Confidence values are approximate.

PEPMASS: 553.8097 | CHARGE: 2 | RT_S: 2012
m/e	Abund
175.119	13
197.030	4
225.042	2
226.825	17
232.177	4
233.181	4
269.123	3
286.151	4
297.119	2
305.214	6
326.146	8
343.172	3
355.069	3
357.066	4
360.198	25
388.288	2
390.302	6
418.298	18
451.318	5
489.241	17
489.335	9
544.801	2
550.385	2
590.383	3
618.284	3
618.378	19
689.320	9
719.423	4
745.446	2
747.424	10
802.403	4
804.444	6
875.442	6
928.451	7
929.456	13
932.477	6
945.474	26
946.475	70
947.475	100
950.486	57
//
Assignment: [TMTpro]-IAEEGQR 0.95
Formula: C40[13C]7H80N12[15N]2O16
Precursor error: -0.3 ppm
Measured neutral mass: 1105.605 Da
Fragment matches: 360.20: y3 | 618.38: b3 | 418.30: b1 | 489.24: y4 | 175.12: y1 | 747.42: b4 | 689.32: y6 | 489.34: b2 | 390.30: a1 | 804.44: b5 | 305.21: intact tag | 286.15: y2-NH3 | 719.42: a4 | 590.38: a3 | 618.28: y5 | 343.17: y3-NH3 | 544.80: precursor-H2O++

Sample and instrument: Digested with trypsin. These spectra were measured on Orbitrap Fusion Lumos.